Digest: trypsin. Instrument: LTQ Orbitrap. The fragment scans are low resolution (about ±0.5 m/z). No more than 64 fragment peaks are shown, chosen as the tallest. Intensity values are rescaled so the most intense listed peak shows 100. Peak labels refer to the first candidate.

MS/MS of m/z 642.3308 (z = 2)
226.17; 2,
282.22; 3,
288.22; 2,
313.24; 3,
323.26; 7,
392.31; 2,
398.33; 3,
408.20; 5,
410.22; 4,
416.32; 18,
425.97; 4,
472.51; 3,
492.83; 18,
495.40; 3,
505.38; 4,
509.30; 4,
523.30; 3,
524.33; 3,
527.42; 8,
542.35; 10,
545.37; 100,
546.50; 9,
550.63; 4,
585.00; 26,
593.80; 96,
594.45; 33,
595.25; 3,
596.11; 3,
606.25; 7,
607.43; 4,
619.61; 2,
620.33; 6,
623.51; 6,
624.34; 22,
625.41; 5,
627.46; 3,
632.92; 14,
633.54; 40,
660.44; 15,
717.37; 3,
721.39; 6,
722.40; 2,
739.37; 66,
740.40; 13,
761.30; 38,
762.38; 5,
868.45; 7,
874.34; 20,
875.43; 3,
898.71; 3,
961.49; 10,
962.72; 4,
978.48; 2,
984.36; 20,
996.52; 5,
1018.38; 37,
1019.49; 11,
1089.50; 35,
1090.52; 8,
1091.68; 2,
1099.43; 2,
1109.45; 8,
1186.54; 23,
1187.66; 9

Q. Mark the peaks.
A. y2 288.22 | y3 416.32 | y4 545.37 | y5 660.44 | y6 761.30 | y7 874.34 | y8 961.49 | y9 1018.38 | y10 1089.50 | y11 1186.54 | y11++ 593.80 | b4 323.26 | b5 410.22 | b6 523.30 | b7 624.34 | b8 739.37 | b9 868.45 | b10 996.52 | b11 1109.45 | y3-H2O 398.33 | y4-H2O 527.42 | y11-H2O++ 585.00 | b5-H2O 392.31 | b6-H2O 505.38 | b7-H2O 606.25 | b8-H2O 721.39 | b10-H2O 978.48 | parent-H2O++ 633.54 | y4 13C 546.50 | b7-H2O 13C 607.43 | b7 13C 625.41 | b8-H2O 13C 722.40 | b8 13C 740.40 | y6 13C 762.38 | y7 13C 875.43 | y9 13C 1019.49 | y10 13C 1090.52 | y11 13C 1187.66

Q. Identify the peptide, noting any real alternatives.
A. PPAGSLTDEQLR
Assignment confidence: 99%

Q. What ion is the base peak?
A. m/z 545.37 = y4; the last 4 residues (EQLR), charge 1+.

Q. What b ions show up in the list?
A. b4, b5, b6, b7, b8, b9, b10 and b11.

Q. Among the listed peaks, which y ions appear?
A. y2, y3, y4, y5, y6, y7, y8, y9, y10 and y11.

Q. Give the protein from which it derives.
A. Phytanoyl-CoA dioxygenase 1 (Os03g0708100, Q10E49), residues 2 to 13.